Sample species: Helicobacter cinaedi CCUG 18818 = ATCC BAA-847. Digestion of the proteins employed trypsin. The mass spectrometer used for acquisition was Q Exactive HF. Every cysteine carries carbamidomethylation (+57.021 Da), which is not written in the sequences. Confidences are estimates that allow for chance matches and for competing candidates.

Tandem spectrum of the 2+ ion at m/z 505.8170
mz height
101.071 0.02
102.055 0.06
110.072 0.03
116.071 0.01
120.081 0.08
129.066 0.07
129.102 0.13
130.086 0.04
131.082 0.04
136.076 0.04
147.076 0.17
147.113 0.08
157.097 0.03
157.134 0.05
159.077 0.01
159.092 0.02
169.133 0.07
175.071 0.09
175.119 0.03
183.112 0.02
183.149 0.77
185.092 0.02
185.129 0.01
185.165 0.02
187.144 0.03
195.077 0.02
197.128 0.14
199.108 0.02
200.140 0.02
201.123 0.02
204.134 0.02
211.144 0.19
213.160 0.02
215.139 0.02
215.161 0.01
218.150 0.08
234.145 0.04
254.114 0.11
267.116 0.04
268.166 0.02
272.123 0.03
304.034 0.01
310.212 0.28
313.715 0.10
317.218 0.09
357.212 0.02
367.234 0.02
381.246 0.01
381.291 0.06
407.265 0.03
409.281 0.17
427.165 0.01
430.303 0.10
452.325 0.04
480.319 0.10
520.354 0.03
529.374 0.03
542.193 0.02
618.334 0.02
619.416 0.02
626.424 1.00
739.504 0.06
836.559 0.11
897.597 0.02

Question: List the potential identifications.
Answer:
#1 SSPIPVLVAK, confident, 99%

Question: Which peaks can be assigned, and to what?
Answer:
* 147.113 = y1
* 218.150 = y2
* 317.218 = y3
* 430.303 = y4
* 529.374 = y5
* 626.424 = y6
* 313.715 = y6++
* 739.504 = y7
* 836.559 = y8
* 175.071 = b2
* 272.123 = b3
* 129.102 = y1-H2O
* 130.086 = y1-NH3
* 200.140 = y2-H2O
* 201.123 = y2-NH3
* 254.114 = b3-H2O
* 147.076 = a2
* 157.097 = internal SP-CO
* 169.133 = internal PV-CO
* 183.149 = internal PI-CO
* 185.092 = internal SP
* 185.165 = internal VL-CO
* 197.128 = internal PV
* 211.144 = internal PI
* 213.160 = internal VL
* 310.212 = internal IPV
* 407.265 = internal PIPV
* 409.281 = internal PVLV
* 480.319 = internal PVLVA
* 619.416 = internal PIPVLV

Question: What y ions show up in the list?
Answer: y1, y2, y3, y4, y5, y6, y7 and y8.

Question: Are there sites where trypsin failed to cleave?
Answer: The peptide contains none.